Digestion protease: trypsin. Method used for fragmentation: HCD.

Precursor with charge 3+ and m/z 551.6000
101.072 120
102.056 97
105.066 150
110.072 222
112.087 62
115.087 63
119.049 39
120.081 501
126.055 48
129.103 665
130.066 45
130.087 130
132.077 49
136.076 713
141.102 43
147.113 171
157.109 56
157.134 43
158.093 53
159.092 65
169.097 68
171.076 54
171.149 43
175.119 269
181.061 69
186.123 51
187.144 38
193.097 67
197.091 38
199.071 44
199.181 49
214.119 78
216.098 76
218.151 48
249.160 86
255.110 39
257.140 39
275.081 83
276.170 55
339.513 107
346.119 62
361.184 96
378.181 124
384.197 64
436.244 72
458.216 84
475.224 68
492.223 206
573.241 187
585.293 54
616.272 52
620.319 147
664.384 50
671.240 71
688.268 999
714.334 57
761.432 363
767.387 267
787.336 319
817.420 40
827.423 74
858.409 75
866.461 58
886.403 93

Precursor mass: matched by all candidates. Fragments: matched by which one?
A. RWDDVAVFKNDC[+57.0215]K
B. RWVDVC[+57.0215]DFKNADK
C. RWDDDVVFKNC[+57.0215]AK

Candidate C. The counts of b and y ions that match are 3 for A, 1 for B and 13 for C.

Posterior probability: 0.99
Fragment annotation: b5 688.268 | y1-H2O 129.103 | imm F 120.081 | b6 787.336 | y6 767.387 | y4 492.223 | b4 573.241 | y1 147.113 | y5 620.319 | y1-NH3 130.087 | y3 378.181 | b7 886.403 | b3 458.216 | NC[+57.0215] internal 275.081 | a7 858.409 | b5-NH3 671.240 | imm W 159.092 | y6^2 384.197 | NC[+57.0215]A internal 346.119 | imm R-NH3 112.087 | y7 866.461 | FK internal 276.170 | y2 218.151